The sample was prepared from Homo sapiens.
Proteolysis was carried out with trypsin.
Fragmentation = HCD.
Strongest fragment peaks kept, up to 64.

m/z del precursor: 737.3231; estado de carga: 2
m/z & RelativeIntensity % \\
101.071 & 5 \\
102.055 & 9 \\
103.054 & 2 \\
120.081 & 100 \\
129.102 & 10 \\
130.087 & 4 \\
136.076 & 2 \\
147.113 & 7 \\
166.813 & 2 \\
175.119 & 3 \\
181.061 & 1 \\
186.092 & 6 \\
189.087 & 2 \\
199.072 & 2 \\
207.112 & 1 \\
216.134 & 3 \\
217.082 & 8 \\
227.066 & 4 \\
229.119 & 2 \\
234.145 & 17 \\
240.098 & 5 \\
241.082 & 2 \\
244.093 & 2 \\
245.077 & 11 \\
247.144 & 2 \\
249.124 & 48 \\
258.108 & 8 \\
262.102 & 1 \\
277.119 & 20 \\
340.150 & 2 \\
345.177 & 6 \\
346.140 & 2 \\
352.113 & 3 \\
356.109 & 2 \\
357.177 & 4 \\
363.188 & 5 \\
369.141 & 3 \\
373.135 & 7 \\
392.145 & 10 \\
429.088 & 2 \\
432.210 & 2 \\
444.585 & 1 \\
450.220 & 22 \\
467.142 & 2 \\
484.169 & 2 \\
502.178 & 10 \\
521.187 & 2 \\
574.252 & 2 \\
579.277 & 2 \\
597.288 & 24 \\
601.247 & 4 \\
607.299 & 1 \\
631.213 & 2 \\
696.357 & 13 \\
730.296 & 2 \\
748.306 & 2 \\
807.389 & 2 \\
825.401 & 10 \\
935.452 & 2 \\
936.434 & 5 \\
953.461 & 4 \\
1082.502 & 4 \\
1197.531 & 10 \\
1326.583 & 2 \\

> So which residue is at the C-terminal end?
Lysine, i.e. K.

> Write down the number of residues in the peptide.
The peptide has 12 residues.

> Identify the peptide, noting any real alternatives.
FEDEQEVFSESK
Reliability: near certain, 99%
Alternative assignments: none

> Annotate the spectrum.
m/z 120.081: imm. F
m/z 249.124: a2
m/z 597.288: y5
m/z 450.220: y4
m/z 277.119: b2
m/z 234.145: y2
m/z 696.357: y6
m/z 245.077: int(ED)
m/z 502.178: int(EDEQ)
m/z 129.102: y1-H2O
m/z 392.145: b3
m/z 825.401: y7
m/z 1197.531: y10
m/z 102.055: imm. E
m/z 258.108: int(EQ)
m/z 217.082: int(SE)
m/z 147.113: y1
m/z 373.135: int(DEQ)
m/z 345.177: y3-H2O
m/z 101.071: imm. Q
m/z 363.188: y3
m/z 240.098: int(EQ-H2O)
m/z 936.434: y8-NH3
m/z 227.066: int(ED-H2O)
m/z 953.461: y8
m/z 1082.502: y9
m/z 130.087: y1-NH3
m/z 357.177: int(QEV)
m/z 216.134: y2-H2O
m/z 807.389: y7-H2O
m/z 935.452: y8-H2O
m/z 199.072: int(SE-H2O)
m/z 229.119: int(EV)
m/z 579.277: y5-H2O
m/z 1326.583: y11
m/z 521.187: b4
m/z 432.210: y4-H2O
m/z 189.087: int(SE-CO)
m/z 247.144: int(VF)

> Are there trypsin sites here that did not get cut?
There are none.